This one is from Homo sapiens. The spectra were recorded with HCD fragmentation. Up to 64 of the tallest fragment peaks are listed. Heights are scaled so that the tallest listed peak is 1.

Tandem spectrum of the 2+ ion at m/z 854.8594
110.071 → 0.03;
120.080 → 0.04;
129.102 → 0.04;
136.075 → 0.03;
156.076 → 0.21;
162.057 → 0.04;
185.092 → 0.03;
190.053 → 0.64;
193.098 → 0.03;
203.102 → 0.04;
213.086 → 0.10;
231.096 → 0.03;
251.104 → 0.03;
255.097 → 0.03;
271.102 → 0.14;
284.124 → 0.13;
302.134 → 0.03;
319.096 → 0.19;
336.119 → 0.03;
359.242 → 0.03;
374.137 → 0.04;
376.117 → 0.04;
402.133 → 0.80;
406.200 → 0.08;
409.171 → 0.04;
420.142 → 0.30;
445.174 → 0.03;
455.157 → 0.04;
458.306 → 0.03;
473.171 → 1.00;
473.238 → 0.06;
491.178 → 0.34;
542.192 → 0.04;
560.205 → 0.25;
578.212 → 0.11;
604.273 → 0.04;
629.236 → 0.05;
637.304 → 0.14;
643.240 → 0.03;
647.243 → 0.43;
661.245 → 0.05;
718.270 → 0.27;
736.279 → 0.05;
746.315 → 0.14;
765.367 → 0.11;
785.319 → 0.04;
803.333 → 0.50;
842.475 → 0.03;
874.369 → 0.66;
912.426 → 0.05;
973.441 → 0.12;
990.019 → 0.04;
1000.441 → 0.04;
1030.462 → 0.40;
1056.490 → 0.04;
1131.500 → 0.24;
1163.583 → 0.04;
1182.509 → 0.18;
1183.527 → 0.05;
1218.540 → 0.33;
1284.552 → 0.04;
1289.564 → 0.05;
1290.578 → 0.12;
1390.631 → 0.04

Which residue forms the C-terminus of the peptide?
Residue: histidine (H).

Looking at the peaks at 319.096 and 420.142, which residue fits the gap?
The two peaks differ by 101.046; this matches threonine (T), residue mass 101.048.

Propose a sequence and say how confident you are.
* [+42.0106]-M[+15.9949]ETASTGVAGVSSAMDH (high, 99%)

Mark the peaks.
b_4-H2O	473.171
b_3-H2O	402.133
y_9	874.369
b_1	190.053
y_8	803.333
y_6	647.243
y_11	1030.462
b_4	491.178
y_13	1218.540
b_3	420.142
b_7-H2O	718.270
y_5	560.205
y_12	1131.500
y_1	156.076
b_2	319.096
y_2	271.102
y_7	746.315
internal ETA-H2O	284.124
y_10	973.441
b_5	578.212
internal ET-H2O	213.086
y_14	1289.564
y_6-H2O	629.236
b_7	736.279
b_6-H2O	661.245
y_15	1390.631
y_8-H2O	785.319
internal ET-CO	203.102
a_1	162.057
internal ETA	302.134
b_2-CH4SO	255.097
imm(H)	110.071
internal ET	231.096